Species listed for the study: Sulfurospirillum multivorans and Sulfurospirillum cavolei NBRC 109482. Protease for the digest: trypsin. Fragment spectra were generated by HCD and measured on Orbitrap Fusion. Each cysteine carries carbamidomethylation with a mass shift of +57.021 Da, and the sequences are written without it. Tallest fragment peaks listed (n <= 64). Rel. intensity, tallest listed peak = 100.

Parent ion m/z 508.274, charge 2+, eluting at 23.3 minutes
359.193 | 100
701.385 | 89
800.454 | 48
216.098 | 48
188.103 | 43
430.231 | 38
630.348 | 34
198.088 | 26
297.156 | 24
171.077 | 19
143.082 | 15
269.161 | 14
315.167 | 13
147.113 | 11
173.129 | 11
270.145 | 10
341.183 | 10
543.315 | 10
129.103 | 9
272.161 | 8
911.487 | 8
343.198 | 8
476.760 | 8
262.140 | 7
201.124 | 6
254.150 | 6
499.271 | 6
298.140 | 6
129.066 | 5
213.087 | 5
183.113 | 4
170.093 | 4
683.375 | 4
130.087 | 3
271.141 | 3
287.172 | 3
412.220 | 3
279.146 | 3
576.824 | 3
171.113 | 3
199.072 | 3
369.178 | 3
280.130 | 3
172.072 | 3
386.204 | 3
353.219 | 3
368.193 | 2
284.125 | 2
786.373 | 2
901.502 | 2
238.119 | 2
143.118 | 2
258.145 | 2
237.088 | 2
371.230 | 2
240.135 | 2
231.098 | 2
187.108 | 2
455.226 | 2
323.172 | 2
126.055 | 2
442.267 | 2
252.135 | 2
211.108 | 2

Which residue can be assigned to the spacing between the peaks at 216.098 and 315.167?
Observed 99.069, residue mass 99.068, matched to valine (V).

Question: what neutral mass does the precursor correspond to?
The neutral mass is 1014.533 Da, from (m/z − 1.00728) × 2.

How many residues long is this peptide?
The peptide is 10 residues long.

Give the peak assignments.
y1 +K (147.113) | y2 +D (262.140) | y3 +P (359.193) | y4 +A (430.231) | y5 +I (543.315) | y5^2 (272.161) | y6 +S (630.348) | y7 +A (701.385) | y8 +V (800.454) | y9 +T (901.502) | b2 +NT (216.098) | b3 +V (315.167) | b4 +A (386.204) | y1-18 (129.103) | y1-17 (130.087) | y3-18 (341.183) | y4-18 (412.220) | y7-18 (683.375) | b2-18 (198.088) | b2-17 (199.072) | b3-18 (297.156) | b3-17 (298.140) | b4-18 (368.193) | b4-17 (369.178) | b5-18 (455.226) | a2 (188.103) | a3 (287.172) | p-18^2 (499.271) | int. VA-28 (143.118) | int. VA (171.113) | int. TV-28 (173.129) | int. TV-18 (183.113) | int. TV (201.124) | int. PD (213.087) | int. VAS-18 (240.135) | int. VAS (258.145) | int. APD (284.125) | int. ASIA (343.198) | int. VASI (371.230)

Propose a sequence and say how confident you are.
NTVASIAPDK
Conf.: 0.99